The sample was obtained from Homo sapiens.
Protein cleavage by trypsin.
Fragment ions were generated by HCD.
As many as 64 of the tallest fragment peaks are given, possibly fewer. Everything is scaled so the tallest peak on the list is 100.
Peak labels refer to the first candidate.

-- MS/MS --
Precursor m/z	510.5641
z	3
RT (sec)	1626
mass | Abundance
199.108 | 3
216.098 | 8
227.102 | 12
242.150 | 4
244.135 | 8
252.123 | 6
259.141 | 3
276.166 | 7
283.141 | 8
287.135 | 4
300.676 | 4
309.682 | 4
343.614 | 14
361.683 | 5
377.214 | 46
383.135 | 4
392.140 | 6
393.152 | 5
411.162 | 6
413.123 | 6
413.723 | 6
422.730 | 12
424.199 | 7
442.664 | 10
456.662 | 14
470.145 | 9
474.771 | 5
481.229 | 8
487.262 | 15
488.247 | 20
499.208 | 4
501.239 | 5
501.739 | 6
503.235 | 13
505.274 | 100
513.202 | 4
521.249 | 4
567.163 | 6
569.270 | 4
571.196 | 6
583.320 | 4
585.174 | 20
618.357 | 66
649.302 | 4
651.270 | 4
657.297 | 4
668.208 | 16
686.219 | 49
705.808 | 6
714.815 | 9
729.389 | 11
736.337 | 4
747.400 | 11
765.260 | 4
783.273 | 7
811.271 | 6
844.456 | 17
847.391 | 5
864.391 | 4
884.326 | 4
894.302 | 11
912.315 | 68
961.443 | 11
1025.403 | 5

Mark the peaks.
| m/z | ion |
|---|---|
| 276.166 | y2 +TR |
| 377.214 | y3 +T |
| 505.274 | y4 +Q |
| 618.357 | y5 +I |
| 309.682 | y5^2+ |
| 747.400 | y6 +E |
| 844.456 | y7 +P |
| 422.730 | y7^2+ |
| 657.297 | y11^2+ |
| 714.815 | y12^2+ +N[Deamidated] |
| 411.162 | b4 |
| 571.196 | b5 +C[Carbamidomethyl] |
| 686.219 | b6 +D |
| 343.614 | b6^2+ |
| 783.273 | b7 +P |
| 392.140 | b7^2+ |
| 912.315 | b8 +E |
| 456.662 | b8^2+ |
| 1025.403 | b9 +I |
| 513.202 | b9^2+ |
| 259.141 | y2-NH3 |
| 487.262 | y4-H2O |
| 488.247 | y4-NH3 |
| 244.135 | y4-H2O^2+ |
| 300.676 | y5-H2O^2+ |
| 729.389 | y6-H2O |
| 413.723 | y7-H2O^2+ |
| 705.808 | y12-H2O^2+ |
| 393.152 | b4-H2O |
| 668.208 | b6-H2O |
| 765.260 | b7-H2O |
| 383.135 | b7-H2O^2+ |
| 894.302 | b8-H2O |
| 884.326 | a8 |
| 199.108 | PE-CO internal |
| 227.102 | PE internal |
| 242.150 | IQ internal |
| 413.123 | HC[Carbamidomethyl]D internal |
| 470.145 | N[Deamidated]GHC[Carbamidomethyl] internal |

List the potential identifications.
TN[Deamidated]GHC[Carbamidomethyl]DPEIQTTR
Confidence: 99%

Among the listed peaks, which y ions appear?
y2, y3, y4, y5, y6, y7, y11 and y12.

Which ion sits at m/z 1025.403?
That's b9 at m/z 1025.403, in other words the first 9 residues (TNGHCDPEI), charge 1+.

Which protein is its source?
CTTNBP2 N-terminal-like protein (CTTNBP2NL, Q9P2B4), residues 348 to 360.